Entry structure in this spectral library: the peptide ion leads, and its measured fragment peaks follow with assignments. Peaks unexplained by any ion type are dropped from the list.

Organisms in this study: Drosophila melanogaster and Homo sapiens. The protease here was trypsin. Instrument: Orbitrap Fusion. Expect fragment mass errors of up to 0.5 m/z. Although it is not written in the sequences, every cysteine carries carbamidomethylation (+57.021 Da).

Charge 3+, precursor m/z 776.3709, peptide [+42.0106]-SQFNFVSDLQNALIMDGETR
119.99:40.60 (immonium F)|239.99:79.98 (b2-H2O)|258.12:26.51 (b2 or y2-H2O)|276.03:21.85 (y2)|386.95:24.46 (b3-H2O or y3-H2O)|405.08:17.96 (y3 or b3)|462.01:80.91 (y4)|519.15:21.56 (b4)
560.03:17.21 (y10++ or y5-NH3)|577.04:32.96 (y5)|666.17:64.65 (b5)|667.17:28.71 (b5 isotope)|708.14:82.28 (y6)|709.19:43.82 (y6 isotope)|770.62:39.16 (precursor-H2O+++)|821.27:73.00 (y7)
933.36:24.40 (b16++)|934.44:100.00 (y8)|1119.31:43.33 (y10)
Match probability: 99%

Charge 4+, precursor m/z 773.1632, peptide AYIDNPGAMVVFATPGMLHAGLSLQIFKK
120.11:31.86 (immonium F)|129.14:11.22 (y1-H2O or y2-H2O++)|136.09:14.14 (immonium Y)|147.13:2.88 (y1)|207.14:25.78 (a2)|235.14:20.98 (b2)|275.18:6.81 (y2)|320.17:4.24 (a3)
348.19:3.81 (b3)|422.29:7.71 (y3)|535.31:3.33 (y4)|547.61:14.87 (y15+++)|577.16:4.90 (b5)|663.34:2.95 (y5)|784.33:2.99 (b8-H2O)|785.31:6.49 (b8-NH3)
786.29:3.73 (b8-NH3 isotope)|802.30:12.13 (b8)|803.27:7.79 (b8 isotope)|820.56:100.00 (y15++)|863.38:5.56 (y7)|871.10:41.60 (y16++)|897.64:12.70 (y17-H2O++)|906.66:34.67 (y17++)
916.31:8.28 (b9-NH3 or b18-H2O++)|933.33:15.89 (b9)|934.32:8.49 (b9 isotope)|971.18:12.35 (y18-H2O++)|980.18:53.42 (y18++)|1020.74:9.88 (y19-H2O++ or b20-NH3++)|1029.76:31.79 (y19++)|1032.34:10.73 (b10)
1033.46:14.73 (y9)|1034.46:7.93 (y9 isotope)|1104.55:8.18 (y10)|1131.45:5.44 (b11)|1132.39:4.91 (b11 isotope)|1241.62:4.91 (y11)|1242.57:4.47 (y11 isotope)
Match probability: 99%

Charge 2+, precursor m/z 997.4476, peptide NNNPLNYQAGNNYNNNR
135.99:28.21 (immonium Y)|175.00:79.53 (y1)|229.12:100.00 (b2)|324.93:29.51 (b3-H2O)|403.07:38.51 (y3)|421.99:32.64 (b4-H2O)|778.03:56.69 (y13++)|794.24:26.41 (y6)
830.07:38.38 (b7)|883.45:40.78 (y15++)|890.28:74.03 (y7-H2O)|965.36:84.55 (y8)|988.72:39.22 (precursor-H2O++)|1036.32:90.49 (y9)|1164.32:29.86 (y10)
Match probability: 98%

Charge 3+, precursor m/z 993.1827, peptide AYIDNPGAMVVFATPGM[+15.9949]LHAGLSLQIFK
120.05:12.94 (immonium F)|136.04:23.32 (immonium Y)|147.07:11.22 (y1)|207.12:45.83 (a2)|235.07:80.22 (b2)|294.15:16.46 (y2)|348.13:12.90 (b3)|407.25:9.83 (y3)
463.14:15.77 (b4)|560.13:19.59 (b5-NH3)|577.17:21.89 (b5)|657.16:9.28 (b6-NH3)|714.23:24.90 (b7-NH3)|718.31:11.41 (y6-NH3)|735.31:13.92 (y6)|764.51:34.08 (y14++)
785.24:14.16 (b8-NH3)|801.20:100.00 (y23+++)|814.94:13.49 (y15++)|850.56:9.66 (y16++)|905.43:24.48 (y8)|906.46:11.28 (y8 isotope)|924.20:30.44 (y17++)|973.65:27.95 (y18++)
976.44:24.93 (y9)|977.44:14.88 (y9 isotope)|1023.20:19.10 (y19++)|1088.74:24.29 (y20++)|1113.53:22.01 (y10)|1114.53:15.91 (y10 isotope)|1152.58:11.52 (y22++)|1201.26:57.62 (y23++)
Match probability: 95%